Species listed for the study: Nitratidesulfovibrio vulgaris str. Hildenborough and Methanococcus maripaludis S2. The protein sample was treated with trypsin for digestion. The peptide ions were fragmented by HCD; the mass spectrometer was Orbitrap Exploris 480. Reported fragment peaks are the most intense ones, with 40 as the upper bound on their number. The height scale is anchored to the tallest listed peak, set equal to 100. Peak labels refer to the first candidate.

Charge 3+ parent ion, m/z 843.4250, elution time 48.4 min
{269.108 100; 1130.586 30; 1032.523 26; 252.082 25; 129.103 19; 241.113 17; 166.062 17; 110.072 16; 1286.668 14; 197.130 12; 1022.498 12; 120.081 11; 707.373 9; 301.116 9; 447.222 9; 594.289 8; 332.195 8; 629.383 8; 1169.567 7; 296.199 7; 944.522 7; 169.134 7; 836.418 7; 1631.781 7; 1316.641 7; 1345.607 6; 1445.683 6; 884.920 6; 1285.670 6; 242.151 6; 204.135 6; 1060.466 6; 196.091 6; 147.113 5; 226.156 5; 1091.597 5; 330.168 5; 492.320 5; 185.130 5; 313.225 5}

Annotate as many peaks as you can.
y1 +K 147.113, y2 +G 204.135, y3 +Q 332.195, y4 +D 447.222, y5 +F 594.289, y6 +L 707.373, y7 +E 836.418, y8 +W 1022.498, y9 +F 1169.567, y10 +F 1316.641, y11 +E 1445.683, y13 +SV 1631.781, y14^2+ +H 884.920, y17^2+ +PVV 1032.523, y19^2+ +PV 1130.586, b2 +MH 269.108, y1-H2O 129.103, a2 241.113, int PV-CO 169.134, int PV 197.130, int VPV 296.199, int DQG 301.116, int PVPVV 492.320, int PVPVVH 629.383, Imm-H 110.072, Imm-F 120.081

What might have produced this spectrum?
{"MHPVPVVHSVEFFWELFDQGK": "near certain"}

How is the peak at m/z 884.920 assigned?
m/z 884.920: y14^2+, the last 14 residues (HSVEFFWELFDQGK), charge 2+.

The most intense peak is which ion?
It is b2 at m/z 269.108: the first 2 residues (MH), charge 1+.

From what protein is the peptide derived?
Ferredoxin, 4Fe-4S, putative (DVU_0264, Q72FF0, Nitratidesulfovibrio vulgaris), residues 289 to 309.

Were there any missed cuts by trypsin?
None present.